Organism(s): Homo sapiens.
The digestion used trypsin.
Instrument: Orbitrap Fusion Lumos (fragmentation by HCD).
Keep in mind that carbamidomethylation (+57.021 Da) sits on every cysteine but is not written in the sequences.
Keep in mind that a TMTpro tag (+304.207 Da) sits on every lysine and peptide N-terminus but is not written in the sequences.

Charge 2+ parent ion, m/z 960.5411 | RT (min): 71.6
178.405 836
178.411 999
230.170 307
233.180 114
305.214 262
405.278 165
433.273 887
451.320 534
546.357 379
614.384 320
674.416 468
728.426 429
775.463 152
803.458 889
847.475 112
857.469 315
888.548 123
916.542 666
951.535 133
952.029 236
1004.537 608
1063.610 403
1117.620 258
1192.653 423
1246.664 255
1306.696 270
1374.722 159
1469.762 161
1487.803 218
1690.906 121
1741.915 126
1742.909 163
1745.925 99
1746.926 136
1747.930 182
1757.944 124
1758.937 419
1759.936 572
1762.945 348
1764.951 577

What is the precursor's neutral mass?
1919.068 Da, the result of (m/z minus 1.00728) times 2.

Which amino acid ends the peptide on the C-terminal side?
That is lysine (K).

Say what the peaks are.
intact tag (305.214), a1 (405.278), b1 (433.273), y1 (451.320), b2 (546.357), y2 (614.384), b3 (674.416), y3 (728.426), a4 (775.463), b4 (803.458), y4 (857.469), a5 (888.548), b5 (916.542), parent-H2O++ (951.535), parent-NH3++ (952.029), y5 (1004.537), b6 (1063.610), y6 (1117.620), b7 (1192.653), y7 (1246.664), b8 (1306.696), y8 (1374.722), b9 (1469.762), y9 (1487.803)

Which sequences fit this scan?
QLQEIFENYK 99%

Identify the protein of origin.
Nucleoprotein TPR (TPR, P12270), residues 674 to 683.

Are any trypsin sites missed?
No missed cleavages.

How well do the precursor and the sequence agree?
The theoretical m/z is 960.5398, which gives an error of +1.4 ppm.

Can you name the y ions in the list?
y1, y2, y3, y4, y5, y6, y7, y8 and y9.